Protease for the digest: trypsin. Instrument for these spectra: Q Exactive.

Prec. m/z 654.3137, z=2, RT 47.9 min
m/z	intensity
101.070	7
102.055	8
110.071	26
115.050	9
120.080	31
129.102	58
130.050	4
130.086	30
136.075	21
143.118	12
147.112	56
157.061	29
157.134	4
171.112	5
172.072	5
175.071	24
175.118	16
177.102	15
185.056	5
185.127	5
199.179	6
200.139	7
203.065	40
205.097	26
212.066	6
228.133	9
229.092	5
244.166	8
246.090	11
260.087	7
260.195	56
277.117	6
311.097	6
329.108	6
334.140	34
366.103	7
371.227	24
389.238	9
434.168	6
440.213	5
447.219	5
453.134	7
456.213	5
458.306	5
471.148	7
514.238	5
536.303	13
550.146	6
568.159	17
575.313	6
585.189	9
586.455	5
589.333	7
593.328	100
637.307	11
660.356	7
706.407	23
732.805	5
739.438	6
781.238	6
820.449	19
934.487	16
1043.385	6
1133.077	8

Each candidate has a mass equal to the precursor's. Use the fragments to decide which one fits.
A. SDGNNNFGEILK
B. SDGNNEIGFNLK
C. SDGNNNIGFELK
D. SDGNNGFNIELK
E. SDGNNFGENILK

Best fit: C
Ion matches (b and y): 7 for A, 6 for B, 10 for C, 7 for D and 6 for E.

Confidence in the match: high
Annotated peaks: y1 +K at 147.11, y2 +L at 260.20, y3 +E at 389.24, y4 +F at 536.30, y5 +G at 593.33, y6 +I at 706.41, y7 +N at 820.45, y8 +N at 934.49, b2 +SD at 203.07, b3 +G at 260.09, y1-H2O at 129.10, y1-NH3 at 130.09, y3-H2O at 371.23, y5-H2O at 575.31, b2-H2O at 185.06, b5-NH3 at 471.15, b6-NH3 at 585.19, a2 at 175.07, IG-CO internal at 143.12, IG internal at 171.11, GN internal at 172.07, GF-CO internal at 177.10, NI-CO internal at 200.14, GF internal at 205.10, NI internal at 228.13, NN internal at 229.09, FE internal at 277.12, GFE internal at 334.14, IGFE internal at 447.22, immonium E at 102.06, immonium F at 120.08